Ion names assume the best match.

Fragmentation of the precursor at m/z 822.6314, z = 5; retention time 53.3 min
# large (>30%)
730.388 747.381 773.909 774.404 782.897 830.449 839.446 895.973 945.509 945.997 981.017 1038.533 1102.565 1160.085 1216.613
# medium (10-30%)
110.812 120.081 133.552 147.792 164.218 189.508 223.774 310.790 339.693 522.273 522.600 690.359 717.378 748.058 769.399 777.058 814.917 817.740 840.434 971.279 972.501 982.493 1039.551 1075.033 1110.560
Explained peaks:
mz,ion
120.08,imm. F
522.27,b15³⁺
690.36,b13²⁺
730.39,y14²⁺
747.38,b14²⁺
773.91,y15²⁺
774.40,y15²⁺ iso1
782.90,b15²⁺
830.45,y16²⁺
839.45,b16²⁺
895.97,b17²⁺
945.51,y18²⁺
972.50,y19-NH3²⁺
981.02,y19²⁺
1038.53,y20²⁺
1075.03,b21²⁺
1102.57,y22²⁺
1110.56,b22²⁺
1160.09,b23²⁺
1216.61,y24²⁺
Best hit: QPRPTRAEASDVANAILDGADAVMLSGETAAGRFPVEAVR [high, 90%]
PTMs: none; Chemical formula: C174H286N54O59S; Matched intensity: 71%; Cleavages seen: 13 of 39; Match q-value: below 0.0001; Precursor neutral mass: 4108.121 Da; Order not shown by the fragments: Q1-A13, G19-A20, G27-R40

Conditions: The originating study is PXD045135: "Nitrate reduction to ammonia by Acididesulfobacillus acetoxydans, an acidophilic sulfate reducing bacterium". The sample is from Acididesulfobacillus acetoxydans. Experimental condition: strain: DSM 29876; material: cells; medium: anoxic basal medium with glycerol and yeast extract; time: mid-exponential phase; treatment: nitrate as electron acceptor (20 mM nitrate). Digestion: trypsin. Measured on Orbitrap Exploris 480 (HCD).